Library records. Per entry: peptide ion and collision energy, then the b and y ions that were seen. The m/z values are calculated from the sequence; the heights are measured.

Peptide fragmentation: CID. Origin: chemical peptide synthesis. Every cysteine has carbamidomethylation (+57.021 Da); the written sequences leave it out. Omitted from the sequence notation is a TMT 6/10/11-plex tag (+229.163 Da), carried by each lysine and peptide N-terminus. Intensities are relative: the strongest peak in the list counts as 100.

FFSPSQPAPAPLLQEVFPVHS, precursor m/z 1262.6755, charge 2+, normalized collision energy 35
377.239 6 b1
439.230 18 y4
524.307 18 b2
586.298 16 y5
611.339 36 b3
685.367 5 y6
708.392 2 b4
795.424 14 b5
814.409 4 y7
923.482 100 b6
942.468 3 y8
957.510 2 y18^2
1020.535 6 b7
1055.552 9 y9
1074.560 2 y20^2
1091.572 83 b8
1168.636 1 y10
1188.625 5 b9
1210.154 33 b20^2
1265.689 2 y11
1336.726 2 y12
1433.779 37 y13
1469.799 14 b12
1504.816 4 y14
1582.883 16 b13
1601.869 55 y15
1710.942 9 b14
1816.959 2 y17
1839.984 14 b15
1914.012 21 y18
1939.053 27 b16

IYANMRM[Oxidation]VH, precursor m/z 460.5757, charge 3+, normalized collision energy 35
156.077 18 y1
489.773 9 b6^2
506.318 5 b2
563.291 14 b7^2
577.355 5 b3
612.825 100 b8^2

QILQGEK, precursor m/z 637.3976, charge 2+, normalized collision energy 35
345.703 1 y4^2
358.229 85 b1
376.276 51 y1
402.245 1 y5^2
458.787 1 y6^2
471.313 70 b2
505.318 12 y2
562.340 71 y3
584.397 63 b3
690.398 53 y4
712.456 48 b4
769.477 9 b5
803.482 100 y5
898.520 42 b6
916.567 85 y6

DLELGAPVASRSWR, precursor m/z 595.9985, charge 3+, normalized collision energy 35
175.119 6 y1
345.197 25 b1
346.185 4 y5^2
361.198 4 y2
381.704 2 y6^2
431.238 4 y7^2
448.230 13 y3
458.281 13 b2
479.764 28 y8^2
515.283 9 y9^2
543.794 19 y10^2
587.324 60 b3
600.336 13 y11^2
664.857 8 y12^2
669.883 16 b11^2
691.363 4 y5
700.408 18 b4
713.399 10 b12^2
721.399 100 y13^2
757.429 67 b5
762.401 6 y6
806.438 52 b13^2
828.466 91 b6
861.469 3 y7
925.519 1 b7
958.522 7 y8
1024.588 2 b8
1095.625 1 b9
1182.657 1 b10
1199.664 1 y11